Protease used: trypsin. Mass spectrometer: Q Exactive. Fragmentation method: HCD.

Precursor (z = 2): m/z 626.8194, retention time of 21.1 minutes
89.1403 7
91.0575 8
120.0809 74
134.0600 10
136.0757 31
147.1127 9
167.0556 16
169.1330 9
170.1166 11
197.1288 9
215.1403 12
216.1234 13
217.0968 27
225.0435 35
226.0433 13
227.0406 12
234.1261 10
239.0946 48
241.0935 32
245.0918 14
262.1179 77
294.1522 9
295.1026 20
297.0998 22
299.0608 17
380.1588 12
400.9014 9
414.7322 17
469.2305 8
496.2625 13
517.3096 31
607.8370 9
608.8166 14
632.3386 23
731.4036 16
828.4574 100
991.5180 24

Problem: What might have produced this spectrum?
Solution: FNYPVDSVGVR (0.99)

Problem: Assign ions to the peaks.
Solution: 120.0809 is immonium F | 136.0757 is immonium Y | 169.1330 is internal PV-CO | 197.1288 is internal PV | 234.1261 is a2 | 245.0918 is b2-NH3 | 262.1179 is b2 | 414.7322 is y8++ | 496.2625 is y9++ | 517.3096 is y5 | 632.3386 is y6 | 731.4036 is y7 | 828.4574 is y8 | 991.5180 is y9

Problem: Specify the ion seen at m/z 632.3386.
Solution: The peak at m/z 632.3386 is y6: the last 6 residues (DSVGVR), charge 1+.

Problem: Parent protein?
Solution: Leucine-rich repeat receptor protein kinase HPCA1 (HPCA1, Q8GZ99, Arabidopsis thaliana), residues 474 to 484; the same sequence is also encoded elsewhere (other genes: 1).

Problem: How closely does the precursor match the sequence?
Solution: By calculation the m/z is 626.8197, which means an error of -0.4 ppm.